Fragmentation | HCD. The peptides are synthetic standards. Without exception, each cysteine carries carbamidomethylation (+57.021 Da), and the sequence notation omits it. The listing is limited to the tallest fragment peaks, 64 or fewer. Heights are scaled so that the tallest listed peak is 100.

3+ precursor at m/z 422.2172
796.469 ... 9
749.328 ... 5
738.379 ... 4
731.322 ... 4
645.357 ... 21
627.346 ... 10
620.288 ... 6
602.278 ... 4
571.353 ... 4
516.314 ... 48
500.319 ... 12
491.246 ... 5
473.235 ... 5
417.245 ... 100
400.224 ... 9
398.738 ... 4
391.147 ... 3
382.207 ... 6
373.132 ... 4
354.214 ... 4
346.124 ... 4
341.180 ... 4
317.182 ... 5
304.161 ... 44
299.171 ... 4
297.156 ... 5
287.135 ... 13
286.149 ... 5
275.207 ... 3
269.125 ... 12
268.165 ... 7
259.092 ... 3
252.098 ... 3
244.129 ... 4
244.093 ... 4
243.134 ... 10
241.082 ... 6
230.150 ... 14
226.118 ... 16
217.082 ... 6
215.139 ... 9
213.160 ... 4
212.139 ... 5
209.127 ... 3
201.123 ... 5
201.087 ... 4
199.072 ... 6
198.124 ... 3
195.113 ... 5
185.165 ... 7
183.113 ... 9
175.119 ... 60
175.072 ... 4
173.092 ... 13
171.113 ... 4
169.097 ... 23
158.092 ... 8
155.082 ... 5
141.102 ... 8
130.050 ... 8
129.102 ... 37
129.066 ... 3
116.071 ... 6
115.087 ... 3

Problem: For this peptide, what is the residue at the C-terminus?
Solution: Arginine [R].

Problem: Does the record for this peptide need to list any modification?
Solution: Nope.

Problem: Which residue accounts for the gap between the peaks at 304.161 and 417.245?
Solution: For a gap of 113.084, the match is leucine or isoleucine (L/I), with residue mass 113.084.

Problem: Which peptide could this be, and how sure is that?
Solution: {"TKSSSEEVLER": "secure, 98%"}

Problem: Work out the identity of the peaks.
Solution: y1-NH3 (158.092) | SS internal (175.072) | y1 (175.119) | VL-CO internal (185.165) | SE-H2O internal (199.072) | y3++ (209.127) | b2-H2O (212.139) | VL internal (213.160) | LE-CO internal (215.139) | SE internal (217.082) | b2 (230.150) | EE-H2O internal (241.082) | LE internal (243.134) | EE internal (259.092) | y2-H2O (286.149) | y2-NH3 (287.135) | b3-H2O (299.171) | y2 (304.161) | b3 (317.182) | SEE internal (346.124) | SSSE internal (391.147) | y3-NH3 (400.224) | y3 (417.245) | b5-H2O (473.235) | b5 (491.246) | y4 (516.314) | b6-H2O (602.278) | b6 (620.288) | y5-H2O (627.346) | y5 (645.357) | b7-H2O (731.322) | b7 (749.328)

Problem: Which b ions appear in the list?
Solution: b2, b3, b5, b6 and b7.

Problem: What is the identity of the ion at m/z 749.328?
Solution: m/z 749.328 corresponds to b7, i.e. the first 7 residues (TKSSSEE), charge 1+.